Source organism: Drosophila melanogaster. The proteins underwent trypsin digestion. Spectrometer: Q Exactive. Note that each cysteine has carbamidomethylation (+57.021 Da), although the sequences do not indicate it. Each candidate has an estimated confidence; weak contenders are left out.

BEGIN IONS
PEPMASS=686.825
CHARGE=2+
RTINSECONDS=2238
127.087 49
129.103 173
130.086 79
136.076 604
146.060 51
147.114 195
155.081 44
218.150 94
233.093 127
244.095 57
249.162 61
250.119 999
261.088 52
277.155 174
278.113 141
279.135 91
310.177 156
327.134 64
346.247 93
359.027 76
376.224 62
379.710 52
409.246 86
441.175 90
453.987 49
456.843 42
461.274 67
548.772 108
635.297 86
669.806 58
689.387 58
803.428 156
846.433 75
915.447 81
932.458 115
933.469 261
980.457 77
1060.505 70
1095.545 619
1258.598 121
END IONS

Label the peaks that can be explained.
y1 +K at 147.114, y2 +A at 218.150, y3 +K at 346.247, y4 +D at 461.274, y6 +EV at 689.387, y7 +N at 803.428, y9 +YE at 1095.545, y10 +Y at 1258.598, b2 +NY at 278.113, b3 +Y at 441.175, y1-H2O at 129.103, y1-NH3 at 130.086, y8-NH3 at 915.447, b2-NH3 at 261.088, a2 at 250.119, internal-EN at 244.095, internal-YY at 327.134, imm Y at 136.076

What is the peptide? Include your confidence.
NYYENEVDKAK [99%]

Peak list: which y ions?
y1, y2, y3, y4, y6, y7, y9 and y10.

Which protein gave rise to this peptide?
MIP22547p1 (Ccy-RA, A0A0D4RRR4), residues 352 to 362 (shared; other genes: 1).

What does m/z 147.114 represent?
m/z 147.114 corresponds to y1, i.e. the last residue (K), charge 1+.

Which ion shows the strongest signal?
The peak at m/z 250.119 belongs to a2, i.e. the first 2 residues (NY), charge 1+, minus CO.